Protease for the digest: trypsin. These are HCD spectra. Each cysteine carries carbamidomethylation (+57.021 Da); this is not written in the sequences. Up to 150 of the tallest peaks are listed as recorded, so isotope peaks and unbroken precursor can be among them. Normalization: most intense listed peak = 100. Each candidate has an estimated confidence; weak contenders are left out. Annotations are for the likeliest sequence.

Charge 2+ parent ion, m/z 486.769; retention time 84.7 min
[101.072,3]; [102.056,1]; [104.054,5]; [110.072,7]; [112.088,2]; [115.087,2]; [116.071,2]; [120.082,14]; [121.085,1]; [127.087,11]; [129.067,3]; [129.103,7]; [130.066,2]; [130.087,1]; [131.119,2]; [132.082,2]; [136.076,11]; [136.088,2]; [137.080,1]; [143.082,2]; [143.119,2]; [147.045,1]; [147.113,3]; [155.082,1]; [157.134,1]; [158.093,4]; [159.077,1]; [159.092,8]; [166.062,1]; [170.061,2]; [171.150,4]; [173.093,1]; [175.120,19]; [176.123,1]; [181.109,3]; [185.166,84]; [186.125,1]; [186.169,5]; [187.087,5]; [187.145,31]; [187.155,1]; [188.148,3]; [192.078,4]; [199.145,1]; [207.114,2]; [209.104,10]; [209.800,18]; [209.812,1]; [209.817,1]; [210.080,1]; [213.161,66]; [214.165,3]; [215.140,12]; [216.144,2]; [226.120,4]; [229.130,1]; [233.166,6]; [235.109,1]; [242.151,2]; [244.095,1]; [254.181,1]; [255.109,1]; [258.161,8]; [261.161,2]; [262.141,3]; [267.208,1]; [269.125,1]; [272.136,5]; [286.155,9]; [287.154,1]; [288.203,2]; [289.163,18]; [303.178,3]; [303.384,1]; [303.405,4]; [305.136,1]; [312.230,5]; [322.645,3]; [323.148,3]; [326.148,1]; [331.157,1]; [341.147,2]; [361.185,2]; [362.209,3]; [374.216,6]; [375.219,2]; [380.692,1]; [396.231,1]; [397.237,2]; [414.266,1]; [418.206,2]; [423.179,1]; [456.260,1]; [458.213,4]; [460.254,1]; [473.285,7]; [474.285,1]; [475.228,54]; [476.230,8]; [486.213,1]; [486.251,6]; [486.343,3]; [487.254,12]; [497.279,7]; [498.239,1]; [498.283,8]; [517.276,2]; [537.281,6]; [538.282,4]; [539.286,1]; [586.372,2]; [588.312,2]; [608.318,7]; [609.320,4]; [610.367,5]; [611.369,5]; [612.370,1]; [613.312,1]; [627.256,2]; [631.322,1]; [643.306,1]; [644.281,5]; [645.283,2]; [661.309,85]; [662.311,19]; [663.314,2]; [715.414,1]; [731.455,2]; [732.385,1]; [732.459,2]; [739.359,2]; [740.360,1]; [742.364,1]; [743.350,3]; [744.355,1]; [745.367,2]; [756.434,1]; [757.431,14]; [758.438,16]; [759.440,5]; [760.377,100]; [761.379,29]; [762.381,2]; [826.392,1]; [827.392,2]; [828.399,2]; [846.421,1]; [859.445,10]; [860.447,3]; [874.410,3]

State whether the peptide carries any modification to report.
No modification to report.

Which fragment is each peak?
{"175.120": "y1+", "289.163": "y2+", "418.206": "y3+", "475.228": "y4+", "661.309": "y5+", "331.157": "y5++", "760.377": "y6+", "380.692": "y6++", "859.445": "y7+", "213.161": "b2+", "312.230": "b3+", "158.093": "y1-NH3+", "272.136": "y2-NH3+", "644.281": "y5-NH3+", "322.645": "y5-NH3++", "742.364": "y6-H2O+", "743.350": "y6-NH3+", "185.166": "a2+", "171.150": "int(VV-CO)", "199.145": "int(VV)", "244.095": "int(EN)", "258.161": "int(VW-CO)", "286.155": "int(VW)", "102.056": "imm E", "112.088": "imm R-NH3", "159.092": "imm W", "176.123": "y1+ isotope", "186.169": "a2+ isotope", "214.165": "b2+ isotope", "476.230": "y4+ isotope", "645.283": "y5-NH3+ isotope", "662.311": "y5+ isotope", "663.314": "y5+ 2nd isotope", "744.355": "y6-NH3+ isotope", "761.379": "y6+ isotope", "762.381": "y6+ 2nd isotope", "860.447": "y7+ isotope"}

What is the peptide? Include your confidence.
LVVWGENR 0.99
Probable co-eluting peptide: AGAGSATLSMAYAGAR, 3+, precursor 485.58. Ions: b2+ 129.067, y3+ 303.178, y4+ 374.216, y5+ 537.281, y6+ 608.318, y7+ 739.359, y8+ 826.392